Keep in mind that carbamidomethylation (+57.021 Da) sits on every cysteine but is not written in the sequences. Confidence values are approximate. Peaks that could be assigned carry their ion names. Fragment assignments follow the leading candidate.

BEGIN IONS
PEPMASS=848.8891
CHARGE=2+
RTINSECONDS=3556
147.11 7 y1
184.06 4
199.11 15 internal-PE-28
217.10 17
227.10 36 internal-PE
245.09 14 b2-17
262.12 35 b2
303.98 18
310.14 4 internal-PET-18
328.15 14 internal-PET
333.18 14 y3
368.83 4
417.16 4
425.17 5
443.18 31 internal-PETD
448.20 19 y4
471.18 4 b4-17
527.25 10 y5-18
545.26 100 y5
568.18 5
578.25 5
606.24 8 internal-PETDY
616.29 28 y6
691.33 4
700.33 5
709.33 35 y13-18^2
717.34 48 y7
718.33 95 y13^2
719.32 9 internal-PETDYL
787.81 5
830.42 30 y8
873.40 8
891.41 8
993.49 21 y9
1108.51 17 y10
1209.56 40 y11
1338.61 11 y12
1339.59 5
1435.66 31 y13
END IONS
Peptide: FNPETDYLTAPN[+0.9840]GEK (0.99)
Modified residues: deamidation on N12
Monoisotopic mass: 1695.7628 Da
Error: +0.5 ppm
Intensity explained: 87%
Bonds covered: 12 of 14
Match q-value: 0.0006
From protein: Aconitate hydratase, mitochondrial (aco2, Q6PEI6)
Species: Danio rerio
Residues the ladder does not order: F1-N2, G13-E14

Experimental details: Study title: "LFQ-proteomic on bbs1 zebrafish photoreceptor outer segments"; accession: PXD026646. The sample was taken from Danio rerio. The sample: material: photoreceptor outer segments (retina); genotype: wild type sibling; time: adult, 5 months; extract: sucrose gradient enriched outer segments. Peptides were produced with trypsin as the protease. Spectra were recorded on Q Exactive HF using HCD fragmentation.